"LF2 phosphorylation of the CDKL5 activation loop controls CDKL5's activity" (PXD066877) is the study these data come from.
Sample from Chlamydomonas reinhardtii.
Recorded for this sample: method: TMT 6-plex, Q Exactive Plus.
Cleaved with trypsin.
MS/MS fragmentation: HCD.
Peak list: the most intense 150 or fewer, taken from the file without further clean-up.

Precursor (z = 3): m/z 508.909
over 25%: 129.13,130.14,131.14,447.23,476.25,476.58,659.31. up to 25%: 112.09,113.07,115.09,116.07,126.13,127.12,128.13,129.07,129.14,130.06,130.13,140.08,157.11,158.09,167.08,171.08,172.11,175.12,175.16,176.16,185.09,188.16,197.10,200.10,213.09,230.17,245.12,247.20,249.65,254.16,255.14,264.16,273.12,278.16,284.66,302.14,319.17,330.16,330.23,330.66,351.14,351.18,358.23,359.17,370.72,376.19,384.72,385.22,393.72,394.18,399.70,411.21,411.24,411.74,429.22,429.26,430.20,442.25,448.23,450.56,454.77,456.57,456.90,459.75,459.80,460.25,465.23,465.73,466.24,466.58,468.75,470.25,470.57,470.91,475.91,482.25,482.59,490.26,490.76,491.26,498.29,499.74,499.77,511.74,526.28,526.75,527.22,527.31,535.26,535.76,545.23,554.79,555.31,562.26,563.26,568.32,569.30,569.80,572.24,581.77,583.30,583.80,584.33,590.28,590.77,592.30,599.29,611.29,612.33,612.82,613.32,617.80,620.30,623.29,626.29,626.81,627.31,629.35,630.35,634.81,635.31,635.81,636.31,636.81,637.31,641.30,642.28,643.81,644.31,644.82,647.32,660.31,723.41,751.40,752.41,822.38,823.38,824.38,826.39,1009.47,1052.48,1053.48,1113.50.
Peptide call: (+229.16)-QAS(+79.97)GGRPDAGGSR (very high)
Modified residues: a TMT 6/10/11-plex tag on the N-terminus and phosphorylation on S3; Chemical formula: C54[13C]4H99N21[15N]O24P; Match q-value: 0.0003; Protein match: Uncharacterized protein (CHLRE_15g640000v5, A0A2K3CWN0); Residues: 690-702; Organism: Chlamydomonas reinhardtii
Peaks accounted for: 112.09 = imm. R-NH3; 126.13 = reporter ion; 127.12 = reporter ion; 128.13 = reporter ion; 129.07 = int. AG; 129.13 = reporter ion; 129.14 = reporter ion; 130.13 = reporter ion; 130.14 = reporter ion; 131.14 = reporter ion; 157.11 = y1-H2O; 158.09 = y1-NH3; 175.12 = y1; 185.09 = int. PD-CO; 213.09 = int. PD; 230.17 = intact tag; 245.12 = y2-NH3; 254.16 = int. RP; 273.12 = y6-NH3²⁺; 302.14 = y3-NH3; 319.17 = y3; 330.16 = y7²⁺; 330.23 = a1; 330.66 = y7²⁺ M+1; 358.23 = b1; 359.17 = y4-NH3; 376.19 = y4; 384.72 = b6-H3PO4²⁺; 385.22 = b6-H3PO4²⁺ M+1; 399.70 = y8-NH3²⁺; 429.22 = y5-H2O; 429.26 = b2; 430.20 = y5-NH3; 447.23 = y5; 448.23 = y5 M+1; 465.23 = y10²⁺; 465.73 = y10²⁺ M+1; 476.25 = precursor-H3PO4³⁺; 476.58 = precursor-H3PO4³⁺ M+1; 490.76 = b8-H3PO4²⁺; 491.26 = b8-H3PO4²⁺ M+1; 498.29 = b3-H3PO4; 499.74 = y11-H3PO4²⁺; 526.28 = b9-H3PO4²⁺; 535.26 = y12-H3PO4²⁺; 535.76 = y12-H3PO4²⁺ M+1; 545.23 = y6-NH3; 554.79 = b10-H3PO4²⁺; 555.31 = b4-H3PO4; 562.26 = y6; 563.26 = y6 M+1; 583.30 = b11-H3PO4²⁺; 583.80 = b11-H3PO4²⁺ M+1; 612.33 = b5-H3PO4; 626.81 = b12-H3PO4²⁺; 627.31 = b12-H3PO4²⁺ M+1; 641.30 = y7-H2O; 642.28 = y7-NH3; 659.31 = y7; 660.31 = y7 M+1